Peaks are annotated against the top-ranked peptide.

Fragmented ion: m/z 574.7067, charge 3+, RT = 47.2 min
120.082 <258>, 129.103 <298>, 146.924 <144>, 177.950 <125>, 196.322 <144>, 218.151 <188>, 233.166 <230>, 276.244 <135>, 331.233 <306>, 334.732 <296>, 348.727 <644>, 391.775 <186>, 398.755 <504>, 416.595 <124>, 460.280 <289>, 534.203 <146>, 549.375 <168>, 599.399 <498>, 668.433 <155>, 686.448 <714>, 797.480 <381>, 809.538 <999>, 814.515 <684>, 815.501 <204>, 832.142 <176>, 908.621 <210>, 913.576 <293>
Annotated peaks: [(120.082, "immonium F"), (129.103, "y1-H2O"), (218.151, "y2"), (233.166, "a2"), (331.233, "y3"), (348.727, "b6(2+)"), (398.755, "y7-H2O(2+)"), (460.280, "y4"), (599.399, "b5"), (668.433, "y6-H2O"), (686.448, "y6"), (797.480, "y7-NH3"), (809.538, "b7"), (814.515, "y7"), (913.576, "y8")]
Proposed peptide: FIKPLPLVQLLELAK
Conf.: 0.99
PTMs: none
Bond coverage: 8 of 14
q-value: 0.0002
Order taken from the database: F1-L5, A14-K15

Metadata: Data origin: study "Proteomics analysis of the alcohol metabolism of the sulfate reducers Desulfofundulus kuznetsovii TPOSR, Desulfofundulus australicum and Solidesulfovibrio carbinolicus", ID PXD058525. Sample details: material: cells; genotype: wild type; treatment: electron donor: ethanol; dose: 20 mM; medium: sulfate basal medium with cobalt and vitamin B12; time: mid-exponential phase. Digestion was done with trypsin. Instrument: Orbitrap Exploris 480, HCD.